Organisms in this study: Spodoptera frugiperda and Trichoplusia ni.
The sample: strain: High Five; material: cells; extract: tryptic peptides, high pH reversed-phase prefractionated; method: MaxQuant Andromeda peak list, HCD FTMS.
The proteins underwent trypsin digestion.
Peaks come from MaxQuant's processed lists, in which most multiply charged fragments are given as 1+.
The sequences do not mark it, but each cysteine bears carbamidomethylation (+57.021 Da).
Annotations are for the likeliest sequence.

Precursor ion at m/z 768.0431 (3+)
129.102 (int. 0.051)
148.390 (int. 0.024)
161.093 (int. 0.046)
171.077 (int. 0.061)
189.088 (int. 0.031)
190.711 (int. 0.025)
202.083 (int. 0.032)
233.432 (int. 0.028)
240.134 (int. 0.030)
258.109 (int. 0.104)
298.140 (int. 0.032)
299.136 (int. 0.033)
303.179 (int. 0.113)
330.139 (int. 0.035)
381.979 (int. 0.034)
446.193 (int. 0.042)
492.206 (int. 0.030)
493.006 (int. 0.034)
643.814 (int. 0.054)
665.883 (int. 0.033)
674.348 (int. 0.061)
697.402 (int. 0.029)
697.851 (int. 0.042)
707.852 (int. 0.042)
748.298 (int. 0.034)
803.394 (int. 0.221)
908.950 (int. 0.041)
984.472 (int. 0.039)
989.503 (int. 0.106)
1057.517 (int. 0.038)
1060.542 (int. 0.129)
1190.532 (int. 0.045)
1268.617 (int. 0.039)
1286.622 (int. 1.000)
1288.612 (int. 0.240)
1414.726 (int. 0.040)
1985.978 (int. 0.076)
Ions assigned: 161.093 [a2+], 171.077 [b2-H2O+], 189.088 [b2+], 202.083 [SN internal], 258.109 [QE internal], 298.140 [PEA internal], 299.136 [b3-H2O+], 303.179 [y2+], 446.193 [b4+], 643.814 [y11++], 674.348 [y5+], 707.852 [y12++], 803.394 [y6+], 984.472 [y17-H2O++], 989.503 [y8+], 1057.517 [y18++], 1060.542 [y9+], 1268.617 [y11-H2O+], 1286.622 [y11+], 1414.726 [y12+], 1985.978 [y17+]
First choice: STQELSNQKPEASVEELEQR (confidence 0.99)
Formula: C94H156N28O39
Monoisotopic mass: 2301.1084 Da
Error: -0.4 ppm
Intensity explained: 76%
Bond coverage: 10 of 19
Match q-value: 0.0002
Source protein: Uncharacterized protein LOC113492280 (LOC113492280, A0A7E5VB63)
Residues: 117-136
Observed mass: 2301.107 Da
Order not fixed by the main ion series: S1-T2, L5-Q8, P10-E11, S13-V14, E16-E18, Q19-R20